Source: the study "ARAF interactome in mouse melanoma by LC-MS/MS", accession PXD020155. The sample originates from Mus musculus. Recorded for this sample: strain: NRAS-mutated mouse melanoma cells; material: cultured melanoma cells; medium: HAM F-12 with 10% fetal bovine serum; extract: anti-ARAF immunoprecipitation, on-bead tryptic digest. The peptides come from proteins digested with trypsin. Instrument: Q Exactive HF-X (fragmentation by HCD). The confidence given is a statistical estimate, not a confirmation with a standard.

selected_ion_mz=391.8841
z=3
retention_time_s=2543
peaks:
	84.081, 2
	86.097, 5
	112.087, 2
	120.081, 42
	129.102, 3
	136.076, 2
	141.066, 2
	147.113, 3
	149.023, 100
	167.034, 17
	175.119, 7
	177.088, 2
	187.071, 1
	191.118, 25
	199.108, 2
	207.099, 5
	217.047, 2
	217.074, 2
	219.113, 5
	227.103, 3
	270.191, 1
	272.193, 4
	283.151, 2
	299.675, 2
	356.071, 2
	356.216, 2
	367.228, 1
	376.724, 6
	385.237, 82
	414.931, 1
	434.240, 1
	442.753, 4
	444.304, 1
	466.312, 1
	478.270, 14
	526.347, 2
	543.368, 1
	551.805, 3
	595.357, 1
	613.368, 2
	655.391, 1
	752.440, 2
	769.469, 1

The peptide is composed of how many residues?
A total of 10 residues.

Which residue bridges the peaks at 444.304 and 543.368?
A gap of 99.064 fits valine (V), residue mass 99.068.

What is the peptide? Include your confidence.
  AFADPEVLRR [99%]

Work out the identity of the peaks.
immonium L/I: 86.097
immonium R-NH3: 112.087
immonium F: 120.081
y1: 175.119
AD internal: 187.071
a2: 191.118
PE-CO internal: 199.108
b2: 219.113
PE internal: 227.103
LR internal: 270.191
y4^2: 272.193
y6-NH3^2: 376.724
y6^2: 385.237
y7-NH3^2: 434.240
y7^2: 442.753
y3: 444.304
y8^2: 478.270
y4-NH3: 526.347
y4: 543.368
y9^2: 551.805
PEVLR internal: 595.357
y5-NH3: 655.391
y6-NH3: 752.440
y6: 769.469

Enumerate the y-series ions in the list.
y1, y3, y4, y6, y7, y8 and y9.